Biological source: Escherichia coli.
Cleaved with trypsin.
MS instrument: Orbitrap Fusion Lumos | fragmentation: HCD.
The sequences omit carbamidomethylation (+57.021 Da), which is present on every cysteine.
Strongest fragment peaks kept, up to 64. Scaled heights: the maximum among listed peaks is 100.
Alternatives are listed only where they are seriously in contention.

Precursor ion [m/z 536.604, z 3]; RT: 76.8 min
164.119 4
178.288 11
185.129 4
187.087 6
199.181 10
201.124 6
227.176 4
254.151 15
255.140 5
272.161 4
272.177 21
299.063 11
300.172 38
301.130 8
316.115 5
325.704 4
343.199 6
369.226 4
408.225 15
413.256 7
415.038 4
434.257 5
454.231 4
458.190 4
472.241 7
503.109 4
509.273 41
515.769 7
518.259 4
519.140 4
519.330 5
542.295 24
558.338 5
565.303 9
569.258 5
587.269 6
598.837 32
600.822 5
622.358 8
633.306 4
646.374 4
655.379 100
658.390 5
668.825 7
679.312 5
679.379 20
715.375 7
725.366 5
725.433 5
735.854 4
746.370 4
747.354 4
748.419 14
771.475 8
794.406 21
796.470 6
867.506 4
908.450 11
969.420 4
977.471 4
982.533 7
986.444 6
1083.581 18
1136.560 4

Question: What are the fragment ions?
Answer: 408.225 y4; 509.273 y5 +T; 255.140 y5^2; 622.358 y6 +L; 679.379 y7 +G; 794.406 y8 +D; 908.450 y9 +N; 1136.560 y11 +DL; 633.306 y12^2 +E; 668.825 y13^2 +A; 725.366 y14^2 +I; 272.161 b3 +GTI; 343.199 b4 +A; 472.241 b5 +E; 587.269 b6 +D; 986.444 b10; 254.151 b3-H2O; 454.231 b5-H2O; 569.258 b6-H2O; 969.420 b10-NH3; 316.115 int. AED; 458.190 int. DLND

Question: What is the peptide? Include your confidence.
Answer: GTIAEDLNDGLTGGFK
P(correct): 0.99
Likely also present: LWLITDAATHVQLK, 3+, precursor 536.98. Ions: 300.172 b2; 413.256 b3; 725.433 y6; 796.470 y7; 867.506 y8; 982.533 y9; 1083.581 y10